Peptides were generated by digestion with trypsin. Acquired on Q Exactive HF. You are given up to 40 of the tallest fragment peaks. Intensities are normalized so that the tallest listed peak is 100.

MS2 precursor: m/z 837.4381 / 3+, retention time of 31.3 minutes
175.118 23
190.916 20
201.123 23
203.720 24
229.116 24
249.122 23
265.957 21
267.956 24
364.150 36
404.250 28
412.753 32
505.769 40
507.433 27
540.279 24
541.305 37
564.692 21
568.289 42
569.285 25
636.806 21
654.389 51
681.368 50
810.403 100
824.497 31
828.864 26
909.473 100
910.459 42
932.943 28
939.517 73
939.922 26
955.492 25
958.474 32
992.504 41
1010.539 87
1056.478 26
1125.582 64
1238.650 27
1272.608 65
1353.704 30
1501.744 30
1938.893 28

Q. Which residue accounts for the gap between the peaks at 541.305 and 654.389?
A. A residue mass of 113.084, that of leucine or isoleucine (L/I), matches the observed gap of 113.084.

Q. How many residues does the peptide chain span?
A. It contains 23 residues.

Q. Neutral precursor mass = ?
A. 2509.292 Da, the result of (m/z minus 1.00728) times 3.

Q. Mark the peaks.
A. 201.123 = y2-NH3, 229.116 = internal-EV, 249.122 = internal-TF, 364.150 = internal-TFD, 404.250 = y4, 412.753 = y8++, 505.769 = b9++, 541.305 = y5, 568.289 = b5, 636.806 = b11++, 654.389 = y6, 681.368 = b6, 810.403 = b7, 824.497 = y8, 909.473 = b8, 939.517 = y9, 992.504 = b9-H2O, 1010.539 = b9, 1125.582 = y11, 1238.650 = y12, 1272.608 = b11, 1353.704 = y13

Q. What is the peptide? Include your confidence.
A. RGEPQIEVTFDLDADGILHVSAK
Reliability: secure, 99%

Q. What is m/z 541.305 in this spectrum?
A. m/z 541.305, ion y5, the last 5 residues (HVSAK), charge 1+.